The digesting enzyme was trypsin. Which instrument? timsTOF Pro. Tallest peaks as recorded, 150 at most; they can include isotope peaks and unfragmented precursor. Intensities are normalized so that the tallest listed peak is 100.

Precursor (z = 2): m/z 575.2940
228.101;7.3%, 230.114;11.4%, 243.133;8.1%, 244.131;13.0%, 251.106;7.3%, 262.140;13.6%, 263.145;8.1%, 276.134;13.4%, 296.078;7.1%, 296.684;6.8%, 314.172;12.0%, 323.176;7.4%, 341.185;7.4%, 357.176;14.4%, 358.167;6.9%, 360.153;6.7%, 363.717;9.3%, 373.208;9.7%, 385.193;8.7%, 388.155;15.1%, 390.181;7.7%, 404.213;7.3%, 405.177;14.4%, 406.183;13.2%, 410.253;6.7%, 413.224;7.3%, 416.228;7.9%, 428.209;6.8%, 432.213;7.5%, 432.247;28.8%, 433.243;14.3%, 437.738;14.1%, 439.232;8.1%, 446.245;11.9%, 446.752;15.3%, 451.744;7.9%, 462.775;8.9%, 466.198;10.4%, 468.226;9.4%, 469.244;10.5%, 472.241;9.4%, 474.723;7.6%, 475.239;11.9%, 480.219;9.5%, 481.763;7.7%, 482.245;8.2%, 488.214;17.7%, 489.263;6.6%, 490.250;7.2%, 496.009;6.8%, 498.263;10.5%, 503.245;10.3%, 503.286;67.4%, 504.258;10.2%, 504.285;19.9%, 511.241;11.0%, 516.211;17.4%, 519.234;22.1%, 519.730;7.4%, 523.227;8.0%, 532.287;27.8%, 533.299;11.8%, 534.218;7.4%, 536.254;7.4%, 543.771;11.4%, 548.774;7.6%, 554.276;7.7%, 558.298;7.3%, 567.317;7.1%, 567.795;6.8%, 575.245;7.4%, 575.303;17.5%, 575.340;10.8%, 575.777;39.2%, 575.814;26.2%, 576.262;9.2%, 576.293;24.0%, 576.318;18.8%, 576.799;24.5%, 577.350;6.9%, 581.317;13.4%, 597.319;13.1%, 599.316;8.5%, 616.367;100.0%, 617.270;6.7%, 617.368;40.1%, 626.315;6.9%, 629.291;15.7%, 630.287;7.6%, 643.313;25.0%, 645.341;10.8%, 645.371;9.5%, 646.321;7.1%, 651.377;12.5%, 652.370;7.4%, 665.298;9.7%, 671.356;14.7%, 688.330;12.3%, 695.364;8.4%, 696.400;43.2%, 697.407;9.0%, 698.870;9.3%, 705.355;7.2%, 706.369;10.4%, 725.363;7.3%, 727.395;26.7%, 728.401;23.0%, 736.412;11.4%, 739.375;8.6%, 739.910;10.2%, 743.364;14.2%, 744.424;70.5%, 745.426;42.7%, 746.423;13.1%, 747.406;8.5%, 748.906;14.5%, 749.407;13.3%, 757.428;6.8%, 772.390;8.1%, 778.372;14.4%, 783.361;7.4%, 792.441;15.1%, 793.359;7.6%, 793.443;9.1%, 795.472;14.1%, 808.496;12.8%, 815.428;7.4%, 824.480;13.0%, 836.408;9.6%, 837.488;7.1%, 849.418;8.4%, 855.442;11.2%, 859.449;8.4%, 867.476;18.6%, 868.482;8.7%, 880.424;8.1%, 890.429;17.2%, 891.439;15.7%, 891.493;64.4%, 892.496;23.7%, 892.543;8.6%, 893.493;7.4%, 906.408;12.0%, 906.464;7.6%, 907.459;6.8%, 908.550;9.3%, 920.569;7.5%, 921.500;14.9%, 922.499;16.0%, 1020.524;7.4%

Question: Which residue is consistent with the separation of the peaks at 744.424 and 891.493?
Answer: A gap of 147.069 fits phenylalanine (F), residue mass 147.068.

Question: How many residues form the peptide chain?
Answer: Residue count: 10.

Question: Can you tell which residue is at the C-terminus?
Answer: Lysine (K).

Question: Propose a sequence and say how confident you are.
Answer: EEFQLAGLDK (99%)

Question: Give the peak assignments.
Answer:
262.140 → y2
432.247 → y4
503.286 → y5
616.367 → y6
744.424 → y7
891.493 → y8
446.245 → y8^2+
1020.524 → y9
534.218 → b4
244.131 → y2-18
727.395 → y7-17
437.738 → y8-17^2+
388.155 → b3-18
516.211 → b4-18
629.291 → b5-18
357.176 → int(AGLD)
405.177 → int(EFQ)
504.285 → y5 isotope
617.368 → y6 isotope
728.401 → y7-17 isotope
745.426 → y7 isotope
746.423 → y7 2nd isotope
892.496 → y8 isotope
893.493 → y8 2nd isotope

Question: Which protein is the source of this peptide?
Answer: GMP synthase (glutamine-hydrolyzing) (guaA2, A0AA37NP72), residues 343 to 352; it is shared, with other genes numbering 1.